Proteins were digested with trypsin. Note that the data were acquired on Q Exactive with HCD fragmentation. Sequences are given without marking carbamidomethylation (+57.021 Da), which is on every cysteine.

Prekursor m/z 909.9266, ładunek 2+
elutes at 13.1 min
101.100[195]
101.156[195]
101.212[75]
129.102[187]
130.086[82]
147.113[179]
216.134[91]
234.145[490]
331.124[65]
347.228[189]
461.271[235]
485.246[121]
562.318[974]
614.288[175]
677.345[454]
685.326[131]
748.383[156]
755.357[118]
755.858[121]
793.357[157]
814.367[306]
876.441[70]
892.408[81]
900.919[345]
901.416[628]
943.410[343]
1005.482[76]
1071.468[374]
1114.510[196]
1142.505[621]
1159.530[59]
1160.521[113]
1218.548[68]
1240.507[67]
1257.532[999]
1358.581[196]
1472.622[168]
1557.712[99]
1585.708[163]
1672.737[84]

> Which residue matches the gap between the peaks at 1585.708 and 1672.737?
The gap equals 87.029 and corresponds to serine (S), which has a residue mass of 87.032.

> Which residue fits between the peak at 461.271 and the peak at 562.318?
Measured gap 101.047 versus residue mass 101.048: a match to threonine (T).

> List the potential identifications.
RQAEEAEEQAN[Deamidated]TNLSK
Confidence: almost certain
Could also be: none

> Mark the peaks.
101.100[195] ?
101.156[195] ?
101.212[75] ?
129.102[187] y1-H2O
130.086[82] y1-NH3
147.113[179] y1
216.134[91] y2-H2O
234.145[490] y2
331.124[65] N[Deamidated]TN internal
347.228[189] y3
461.271[235] y4
485.246[121] b4
562.318[974] y5
614.288[175] b5
677.345[454] y6
685.326[131] b6
748.383[156] y7
755.357[118] ?
755.858[121] ?
793.357[157] b14++
814.367[306] b7
876.441[70] y8
892.408[81] ?
900.919[345] p-H2O++
901.416[628] p-NH3++
943.410[343] b8
1005.482[76] y9
1071.468[374] b9
1114.510[196] a10
1142.505[621] b10
1159.530[59] ?
1160.521[113] ?
1218.548[68] ?
1240.507[67] b11-NH3
1257.532[999] b11
1358.581[196] b12
1472.622[168] b13
1557.712[99] a14
1585.708[163] b14
1672.737[84] b15

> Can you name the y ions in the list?
y1, y2, y3, y4, y5, y6, y7, y8 and y9.

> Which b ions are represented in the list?
b4, b5, b6, b7, b8, b9, b10, b11, b12, b13, b14 and b15.

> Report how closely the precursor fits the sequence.
Theory gives m/z 909.9269; the error is then -0.3 ppm.

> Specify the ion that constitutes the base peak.
m/z 1257.532 is assigned as b11, that is, the first 11 residues (RQAEEAEEQAN), charge 1+.